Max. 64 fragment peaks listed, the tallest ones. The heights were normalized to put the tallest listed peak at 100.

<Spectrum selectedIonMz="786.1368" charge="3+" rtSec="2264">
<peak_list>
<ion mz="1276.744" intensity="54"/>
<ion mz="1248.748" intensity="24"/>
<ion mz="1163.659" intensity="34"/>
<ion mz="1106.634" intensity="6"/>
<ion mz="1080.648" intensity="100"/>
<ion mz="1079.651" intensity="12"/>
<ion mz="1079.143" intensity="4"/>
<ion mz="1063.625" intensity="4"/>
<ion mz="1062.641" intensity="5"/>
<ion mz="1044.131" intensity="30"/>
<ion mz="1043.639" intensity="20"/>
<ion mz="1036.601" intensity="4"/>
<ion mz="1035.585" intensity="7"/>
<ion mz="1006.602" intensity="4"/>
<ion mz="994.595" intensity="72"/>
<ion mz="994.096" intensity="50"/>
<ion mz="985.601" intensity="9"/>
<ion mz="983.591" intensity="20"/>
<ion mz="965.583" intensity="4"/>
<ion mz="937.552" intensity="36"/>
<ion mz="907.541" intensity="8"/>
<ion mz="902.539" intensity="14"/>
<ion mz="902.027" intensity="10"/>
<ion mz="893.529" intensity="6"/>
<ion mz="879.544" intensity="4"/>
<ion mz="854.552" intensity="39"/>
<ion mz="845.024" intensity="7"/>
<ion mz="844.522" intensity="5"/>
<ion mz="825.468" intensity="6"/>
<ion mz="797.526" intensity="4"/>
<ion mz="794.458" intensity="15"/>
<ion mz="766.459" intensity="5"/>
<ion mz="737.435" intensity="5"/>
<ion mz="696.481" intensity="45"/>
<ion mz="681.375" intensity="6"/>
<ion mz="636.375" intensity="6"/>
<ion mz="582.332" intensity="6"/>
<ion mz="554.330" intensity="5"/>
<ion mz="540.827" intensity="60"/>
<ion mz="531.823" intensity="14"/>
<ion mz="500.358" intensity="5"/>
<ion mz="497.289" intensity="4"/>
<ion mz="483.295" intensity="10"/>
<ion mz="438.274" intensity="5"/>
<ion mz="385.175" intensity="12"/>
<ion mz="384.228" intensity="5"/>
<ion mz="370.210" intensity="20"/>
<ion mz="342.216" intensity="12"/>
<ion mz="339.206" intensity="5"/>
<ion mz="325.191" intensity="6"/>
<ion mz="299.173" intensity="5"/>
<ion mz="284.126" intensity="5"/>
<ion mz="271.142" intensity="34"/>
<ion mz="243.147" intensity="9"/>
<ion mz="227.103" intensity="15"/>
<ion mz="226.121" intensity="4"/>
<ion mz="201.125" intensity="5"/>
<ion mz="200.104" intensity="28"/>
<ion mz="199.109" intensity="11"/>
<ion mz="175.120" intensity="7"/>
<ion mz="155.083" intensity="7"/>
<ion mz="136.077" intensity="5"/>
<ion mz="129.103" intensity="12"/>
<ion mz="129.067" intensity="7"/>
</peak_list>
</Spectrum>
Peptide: GAAAVLADRPLAGLPEGTPVLLVR - very high, 99%
Mods: none
Monoisotopic mass: 2355.3638 Da
Bond coverage: 17 of 23
Precursor neutral mass: 2355.389 Da
Order not fixed by the main ion series: G1-A2, P10-A12, P19-V20, L21-V23
Marked peaks: 129.067 = b2 | 175.120 = y1 | 199.109 = internal TP | 200.104 = b3 | 227.103 = internal PE | 243.147 = a4 | 271.142 = b4 | 284.126 = internal PEG | 339.206 = internal PLAG | 342.216 = a5 | 370.210 = b5 | 385.175 = internal PEGT | 483.295 = b6 | 500.358 = y4 | 531.823 = y10-H2O++ | 540.827 = y10++ | 554.330 = b7 | 582.332 = b13++ | 696.481 = y6 | 766.459 = y15++ | 797.526 = y7 | 825.468 = b9 | 844.522 = y16++ | 845.024 = y16++ M+1 | 854.552 = y8 | 893.529 = y17-NH3++ | 902.027 = y17++ | 937.552 = y18++ | 965.583 = y9-H2O | 983.591 = y9 | 994.096 = y19++ | 994.595 = y19++ M+1 | 1043.639 = y20++ | 1062.641 = y10-H2O | 1063.625 = y10-NH3 | 1079.143 = y21++ | 1080.648 = y10 | 1106.634 = b12 | 1163.659 = b13 | 1248.748 = a14 | 1276.744 = b14

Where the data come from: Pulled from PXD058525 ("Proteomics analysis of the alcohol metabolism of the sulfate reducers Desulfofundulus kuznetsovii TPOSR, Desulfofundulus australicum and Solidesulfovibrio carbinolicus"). Conditions of this sample: material: cells; genotype: wild type; treatment: electron donor: methanol; dose: 20 mM; medium: sulfate basal medium with cobalt and vitamin B12; time: mid-exponential phase. Proteins were subjected to digestion with trypsin. How were the spectra acquired? On Orbitrap Exploris 480, using HCD.